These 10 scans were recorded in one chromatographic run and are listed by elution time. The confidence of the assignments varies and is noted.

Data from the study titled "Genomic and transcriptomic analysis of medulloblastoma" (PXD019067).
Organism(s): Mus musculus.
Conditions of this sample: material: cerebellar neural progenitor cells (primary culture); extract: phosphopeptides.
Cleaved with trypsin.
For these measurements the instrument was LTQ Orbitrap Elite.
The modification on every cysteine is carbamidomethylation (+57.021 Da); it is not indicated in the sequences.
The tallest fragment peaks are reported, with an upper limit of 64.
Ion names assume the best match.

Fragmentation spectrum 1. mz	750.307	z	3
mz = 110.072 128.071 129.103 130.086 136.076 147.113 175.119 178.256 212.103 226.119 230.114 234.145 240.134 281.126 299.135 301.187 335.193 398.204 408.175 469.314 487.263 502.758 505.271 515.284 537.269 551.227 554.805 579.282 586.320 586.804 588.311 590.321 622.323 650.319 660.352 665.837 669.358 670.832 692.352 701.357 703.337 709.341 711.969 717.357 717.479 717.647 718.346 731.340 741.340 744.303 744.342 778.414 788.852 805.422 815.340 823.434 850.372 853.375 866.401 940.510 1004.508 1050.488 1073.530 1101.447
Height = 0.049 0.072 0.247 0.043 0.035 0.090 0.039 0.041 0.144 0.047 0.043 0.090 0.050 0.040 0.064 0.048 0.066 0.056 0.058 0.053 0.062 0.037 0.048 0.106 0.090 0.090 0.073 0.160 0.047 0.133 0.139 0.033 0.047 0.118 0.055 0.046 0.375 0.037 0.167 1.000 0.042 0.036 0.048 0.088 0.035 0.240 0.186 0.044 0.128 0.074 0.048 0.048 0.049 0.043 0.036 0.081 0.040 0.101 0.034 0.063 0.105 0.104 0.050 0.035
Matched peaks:
ion	m/z
y1	175.119
y4	487.263
y5	588.311
y6	703.337
y7	866.401
y9	1050.488
y13-H3PO4++	731.340
y14-H3PO4++	788.852
y15-H3PO4++	853.375
b10-H3PO4	1101.447
b10-H3PO4++	551.227
parent-H3PO4+++	717.647
parent-H2O+++	744.303
immonium Y	136.076
Peptide: DSDKEDGRES[Phospho]PSYDTPSQR (prob. 0.99)

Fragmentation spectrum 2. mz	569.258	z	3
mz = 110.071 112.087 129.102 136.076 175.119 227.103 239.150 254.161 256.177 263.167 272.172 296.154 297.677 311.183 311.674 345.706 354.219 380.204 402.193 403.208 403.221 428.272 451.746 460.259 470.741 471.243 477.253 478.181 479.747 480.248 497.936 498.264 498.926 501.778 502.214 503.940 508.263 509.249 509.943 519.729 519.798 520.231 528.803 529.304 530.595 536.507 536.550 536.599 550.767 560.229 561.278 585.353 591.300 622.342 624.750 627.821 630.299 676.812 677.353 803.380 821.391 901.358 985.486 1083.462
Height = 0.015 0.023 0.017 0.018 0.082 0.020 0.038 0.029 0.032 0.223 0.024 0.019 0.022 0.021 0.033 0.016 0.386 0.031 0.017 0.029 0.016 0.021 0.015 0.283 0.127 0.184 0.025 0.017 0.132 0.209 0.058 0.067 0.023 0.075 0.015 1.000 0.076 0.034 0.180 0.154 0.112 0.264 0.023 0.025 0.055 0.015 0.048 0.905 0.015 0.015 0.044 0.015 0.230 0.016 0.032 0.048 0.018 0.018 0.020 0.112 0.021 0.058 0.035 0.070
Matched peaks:
ion	m/z
y1	175.119
y3	428.272
y4++	263.167
y6++	403.208
y8++	509.249
b2	256.177
b4	508.263
b7	901.358
y5-H3PO4++	297.677
y6-H3PO4++	354.219
y8-H3PO4++	460.259
y9-H3PO4++	550.767
y11-H3PO4++	676.812
b2-NH3	239.150
b5-H3PO4	591.300
b5-H3PO4++	296.154
b7-H3PO4	803.380
b7-H3PO4++	402.193
b9-H3PO4	1083.462
parent-H3PO4+++	536.599
PR internal	254.161
immonium H	110.071
immonium R-NH3	112.087
Peptide: VRHDT[Phospho]PDLS[Phospho]PPRR (prob. 0.98)

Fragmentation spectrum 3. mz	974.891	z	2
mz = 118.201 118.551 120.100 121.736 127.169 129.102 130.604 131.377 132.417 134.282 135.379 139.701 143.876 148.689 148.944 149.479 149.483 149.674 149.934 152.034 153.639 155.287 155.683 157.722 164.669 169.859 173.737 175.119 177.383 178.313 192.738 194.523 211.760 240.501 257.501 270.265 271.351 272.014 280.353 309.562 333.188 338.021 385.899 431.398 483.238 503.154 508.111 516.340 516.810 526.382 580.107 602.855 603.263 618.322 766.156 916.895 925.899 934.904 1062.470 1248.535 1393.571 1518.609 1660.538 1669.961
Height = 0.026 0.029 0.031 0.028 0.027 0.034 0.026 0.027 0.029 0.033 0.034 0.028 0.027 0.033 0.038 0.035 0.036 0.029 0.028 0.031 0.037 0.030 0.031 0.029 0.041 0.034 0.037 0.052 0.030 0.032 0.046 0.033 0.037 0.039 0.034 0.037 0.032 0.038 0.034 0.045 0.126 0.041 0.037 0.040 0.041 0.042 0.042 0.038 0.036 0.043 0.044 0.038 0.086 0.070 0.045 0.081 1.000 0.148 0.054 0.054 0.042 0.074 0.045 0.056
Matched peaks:
ion	m/z
y1	175.119
y3	333.188
y6	618.322
y10	1062.470
y12	1248.535
b5-H3PO4	603.263
b14-H3PO4	1518.609
parent-H3PO4++	925.899
Peptide: [Gln->pyro-Glu]-QHRES[Phospho]GEGEEEVADSAR (prob. 0.90)

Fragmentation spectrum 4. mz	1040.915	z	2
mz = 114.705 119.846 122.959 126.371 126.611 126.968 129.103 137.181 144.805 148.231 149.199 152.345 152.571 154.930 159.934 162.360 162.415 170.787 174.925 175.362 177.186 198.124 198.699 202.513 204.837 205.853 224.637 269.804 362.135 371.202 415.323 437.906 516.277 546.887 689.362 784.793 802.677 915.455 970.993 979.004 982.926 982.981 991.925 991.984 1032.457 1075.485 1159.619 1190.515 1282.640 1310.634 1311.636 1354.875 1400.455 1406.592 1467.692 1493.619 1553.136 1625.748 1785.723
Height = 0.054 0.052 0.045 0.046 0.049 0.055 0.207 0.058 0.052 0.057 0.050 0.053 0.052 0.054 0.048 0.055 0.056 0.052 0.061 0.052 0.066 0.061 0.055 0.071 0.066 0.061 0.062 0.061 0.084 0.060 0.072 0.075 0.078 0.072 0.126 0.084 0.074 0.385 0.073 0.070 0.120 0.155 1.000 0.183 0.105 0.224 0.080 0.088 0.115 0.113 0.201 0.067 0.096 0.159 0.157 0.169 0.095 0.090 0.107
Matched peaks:
ion	m/z
y7	689.362
y9	915.455
y10	1075.485
y11	1190.515
y13	1406.592
y14	1493.619
y16	1785.723
b2-H3PO4	198.124
parent-H3PO4++	991.925
Peptide: KS[Phospho]YESSEDCPEAASSPTR (prob. 0.85); another sequence or form (prob. 0.15)

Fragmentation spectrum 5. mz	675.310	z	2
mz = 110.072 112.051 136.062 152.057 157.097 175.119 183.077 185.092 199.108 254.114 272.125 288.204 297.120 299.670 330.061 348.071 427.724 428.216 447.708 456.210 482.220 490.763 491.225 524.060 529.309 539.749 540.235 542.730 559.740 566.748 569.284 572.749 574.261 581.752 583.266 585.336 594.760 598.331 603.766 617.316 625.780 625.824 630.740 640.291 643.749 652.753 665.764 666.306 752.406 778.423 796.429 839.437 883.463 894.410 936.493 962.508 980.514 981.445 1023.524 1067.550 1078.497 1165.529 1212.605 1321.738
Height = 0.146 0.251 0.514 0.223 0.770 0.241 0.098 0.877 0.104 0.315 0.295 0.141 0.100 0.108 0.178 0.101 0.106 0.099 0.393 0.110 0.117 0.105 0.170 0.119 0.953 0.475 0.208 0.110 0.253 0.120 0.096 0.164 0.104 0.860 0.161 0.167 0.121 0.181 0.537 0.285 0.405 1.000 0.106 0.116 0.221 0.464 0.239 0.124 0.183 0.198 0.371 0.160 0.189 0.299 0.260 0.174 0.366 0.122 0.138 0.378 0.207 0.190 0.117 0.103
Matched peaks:
ion	m/z
y1	175.119
y2	288.204
y5	529.309
y8	894.410
y8++	447.708
y9	981.445
y9++	491.225
y10	1078.497
y10++	539.749
y11	1165.529
y11++	583.266
b2	185.092
b3	272.125
b5	456.210
y6-H3PO4	598.331
y6-H3PO4++	299.670
y8-H3PO4	796.429
y9-H3PO4	883.463
y9-H2O++	482.220
y10-H3PO4	980.514
y10-H3PO4++	490.763
y11-H3PO4	1067.550
y11-H2O++	574.261
b3-H2O	254.114
a2	157.097
a5	428.216
parent-H2O++	666.306
PT internal	199.108
Peptide: SPSPSPTS[Phospho]PGSLR (prob. 0.99)

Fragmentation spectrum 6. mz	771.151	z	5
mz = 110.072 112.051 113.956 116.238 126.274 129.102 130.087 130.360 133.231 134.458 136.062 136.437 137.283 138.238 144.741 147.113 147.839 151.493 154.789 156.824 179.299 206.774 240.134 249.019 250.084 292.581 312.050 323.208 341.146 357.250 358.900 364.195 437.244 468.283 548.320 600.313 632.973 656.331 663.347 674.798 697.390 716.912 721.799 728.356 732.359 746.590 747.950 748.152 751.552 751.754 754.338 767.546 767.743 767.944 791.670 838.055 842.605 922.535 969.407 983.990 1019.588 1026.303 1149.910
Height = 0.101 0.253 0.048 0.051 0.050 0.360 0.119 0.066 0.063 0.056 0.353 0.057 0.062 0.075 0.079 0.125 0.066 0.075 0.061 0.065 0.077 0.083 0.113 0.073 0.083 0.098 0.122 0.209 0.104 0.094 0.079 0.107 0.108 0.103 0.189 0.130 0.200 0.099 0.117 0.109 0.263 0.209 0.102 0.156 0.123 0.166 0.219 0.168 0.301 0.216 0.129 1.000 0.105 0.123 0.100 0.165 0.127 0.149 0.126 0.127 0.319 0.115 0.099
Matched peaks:
ion	m/z
y1	147.113
y3	357.250
y6	697.390
y8	922.535
y9	1019.588
y13++	716.912
y16+++	632.973
y21+++	838.055
y1-H2O	129.102
y1-NH3	130.087
y4-NH3	468.283
b6-H3PO4	656.331
b16-H2O++	969.407
parent-H3PO4^5	751.552
parent-H2O^5	767.546
parent-NH3^5	767.743
KPP internal	323.208
PDQ internal	341.146
PPKPDQ internal	663.347
immonium H	110.072
parent-H3PO4^5 iso1	751.754
parent-NH3^5 iso1	767.944
Peptide: ESEKS[Phospho]LENETLNKEEDCHS[Phospho]PTSKPPKPDQPLK (prob. 0.30); ES[Phospho]EKSLENETLNKEEDCHS[Phospho]PTSKPPKPDQPLK (prob. 0.25); ESEKS[Phospho]LENET[Phospho]LNKEEDCHSPTSKPPKPDQPLK (prob. 0.10); ES[Phospho]EKSLENET[Phospho]LNKEEDCHSPTSKPPKPDQPLK (prob. 0.10); another sequence or form (prob. 0.25)

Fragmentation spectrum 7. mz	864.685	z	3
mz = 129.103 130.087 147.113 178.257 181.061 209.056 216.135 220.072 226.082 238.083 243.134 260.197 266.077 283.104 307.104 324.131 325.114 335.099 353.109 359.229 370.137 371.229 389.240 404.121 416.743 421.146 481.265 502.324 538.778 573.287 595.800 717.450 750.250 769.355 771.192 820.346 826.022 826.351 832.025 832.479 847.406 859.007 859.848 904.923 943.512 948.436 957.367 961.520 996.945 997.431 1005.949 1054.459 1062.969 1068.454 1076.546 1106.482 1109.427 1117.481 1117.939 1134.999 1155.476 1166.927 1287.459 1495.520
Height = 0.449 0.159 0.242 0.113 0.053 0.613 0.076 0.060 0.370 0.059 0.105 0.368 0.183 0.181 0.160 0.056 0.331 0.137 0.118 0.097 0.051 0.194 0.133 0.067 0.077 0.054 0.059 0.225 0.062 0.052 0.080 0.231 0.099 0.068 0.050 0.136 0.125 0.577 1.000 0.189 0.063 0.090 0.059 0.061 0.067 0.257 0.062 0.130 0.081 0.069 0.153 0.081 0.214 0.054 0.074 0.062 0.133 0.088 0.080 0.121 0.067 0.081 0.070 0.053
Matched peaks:
ion	m/z
y1	147.113
y2	260.197
y3	389.240
y4	502.324
y6	717.450
y6++	359.229
y7	832.479
y7++	416.743
y8	961.520
y8++	481.265
y9	1076.546
y9++	538.778
y10++	595.800
y16++	997.431
y19++	1155.476
b2	226.082
b3	283.104
b4	370.137
b9	957.367
b20++	1166.927
y1-H2O	129.103
y1-NH3	130.087
y3-H2O	371.229
y8-H2O	943.512
y13-H3PO4++	769.355
y14-H3PO4++	847.406
y15-H3PO4++	904.923
y16-H3PO4++	948.436
y17-H3PO4++	1005.949
y18-H3PO4++	1062.969
y19-H3PO4++	1106.482
y20-H3PO4++	1134.999
b2-NH3	209.056
b3-NH3	266.077
b4-NH3	353.109
b20-H3PO4++	1117.939
parent-H3PO4+++	832.025
parent-NH3+++	859.007
SK internal	216.135
IE internal	243.134
Peptide: [Gln->pyro-Glu]-QNGSNDSDRYS[Phospho]DNDEDSKIELK (prob. 0.99)

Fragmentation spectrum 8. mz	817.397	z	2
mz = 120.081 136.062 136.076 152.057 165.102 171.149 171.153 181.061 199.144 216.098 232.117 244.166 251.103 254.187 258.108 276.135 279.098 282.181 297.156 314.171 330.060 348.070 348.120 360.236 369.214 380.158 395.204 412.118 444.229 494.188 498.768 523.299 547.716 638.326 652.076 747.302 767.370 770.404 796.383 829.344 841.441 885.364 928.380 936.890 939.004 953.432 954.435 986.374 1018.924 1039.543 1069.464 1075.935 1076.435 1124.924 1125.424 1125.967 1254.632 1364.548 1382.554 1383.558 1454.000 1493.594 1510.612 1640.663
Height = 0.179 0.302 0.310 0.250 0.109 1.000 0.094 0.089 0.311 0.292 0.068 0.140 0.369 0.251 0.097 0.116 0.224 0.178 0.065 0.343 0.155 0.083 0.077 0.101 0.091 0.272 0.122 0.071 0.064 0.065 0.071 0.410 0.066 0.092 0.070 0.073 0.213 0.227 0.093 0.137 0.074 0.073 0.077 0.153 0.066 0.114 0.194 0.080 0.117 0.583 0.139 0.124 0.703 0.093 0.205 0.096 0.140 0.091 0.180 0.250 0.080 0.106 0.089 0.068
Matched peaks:
ion	m/z
y2	244.166
y7	770.404
y8	841.441
y10	1039.543
y12	1254.632
b3	380.158
b3-H3PO4	282.181
b4-H3PO4	369.214
Peptide: S[Phospho]LVSQPTAPNSEVPK (prob. 0.90)

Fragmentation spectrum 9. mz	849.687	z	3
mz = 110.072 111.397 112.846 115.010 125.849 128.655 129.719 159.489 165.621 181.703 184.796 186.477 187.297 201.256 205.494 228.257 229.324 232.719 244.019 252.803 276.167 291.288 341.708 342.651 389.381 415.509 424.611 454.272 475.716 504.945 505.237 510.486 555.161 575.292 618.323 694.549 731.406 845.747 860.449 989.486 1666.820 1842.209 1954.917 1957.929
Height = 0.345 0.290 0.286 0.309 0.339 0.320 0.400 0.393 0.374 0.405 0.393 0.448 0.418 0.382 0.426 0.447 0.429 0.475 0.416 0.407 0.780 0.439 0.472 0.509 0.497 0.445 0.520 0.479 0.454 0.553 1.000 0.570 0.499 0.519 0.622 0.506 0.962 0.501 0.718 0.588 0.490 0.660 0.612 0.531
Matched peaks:
ion	m/z
y2	276.167
y4	505.237
y5	618.323
y6	731.406
y7	860.449
y8	989.486
Peptide: KKDEGS[Phospho]DIDDEDMEELLNDTR (prob. 0.90)

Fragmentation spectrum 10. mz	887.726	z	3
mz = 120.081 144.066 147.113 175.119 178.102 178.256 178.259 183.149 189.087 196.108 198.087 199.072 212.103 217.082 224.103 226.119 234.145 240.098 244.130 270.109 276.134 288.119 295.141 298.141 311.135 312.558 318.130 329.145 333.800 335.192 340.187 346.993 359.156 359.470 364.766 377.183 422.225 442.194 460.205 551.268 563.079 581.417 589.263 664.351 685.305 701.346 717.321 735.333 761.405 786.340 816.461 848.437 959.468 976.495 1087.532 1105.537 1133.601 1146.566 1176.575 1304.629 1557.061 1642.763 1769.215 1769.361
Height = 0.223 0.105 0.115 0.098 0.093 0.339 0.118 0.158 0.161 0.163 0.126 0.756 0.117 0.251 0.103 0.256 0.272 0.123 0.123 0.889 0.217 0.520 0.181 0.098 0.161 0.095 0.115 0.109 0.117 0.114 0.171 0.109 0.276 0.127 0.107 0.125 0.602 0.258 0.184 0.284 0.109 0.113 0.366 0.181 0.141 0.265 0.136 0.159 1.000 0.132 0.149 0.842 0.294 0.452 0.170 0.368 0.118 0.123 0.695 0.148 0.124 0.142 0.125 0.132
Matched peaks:
ion	m/z
y1	147.113
y2	234.145
y3	335.192
y4	422.225
y5	551.268
y5++	276.134
y6	664.351
y7	761.405
y8	848.437
y9	976.495
y10	1105.537
y11	1176.575
y12	1304.629
y13++	701.346
b2	217.082
b3	288.119
b4	359.156
b5	460.205
b7	735.333
y9-NH3	959.468
y10-H2O	1087.532
y16-H3PO4	1642.763
b2-H2O	199.072
b3-H2O	270.109
b5-H2O	442.194
b6-H2O	589.263
b7-H2O	717.321
a2	189.087
PQ internal	226.119
TAA internal	244.130
QAE-H2O internal	311.135
EST internal	318.130
QAE internal	329.145
PLE internal	340.187
TFQ internal	377.183
immonium F	120.081
Peptide: DTAATFQSVDGS[Phospho]PQAEQSPLESTSK (prob. 0.80); DTAATFQS[Phospho]VDGSPQAEQSPLESTSK (prob. 0.15)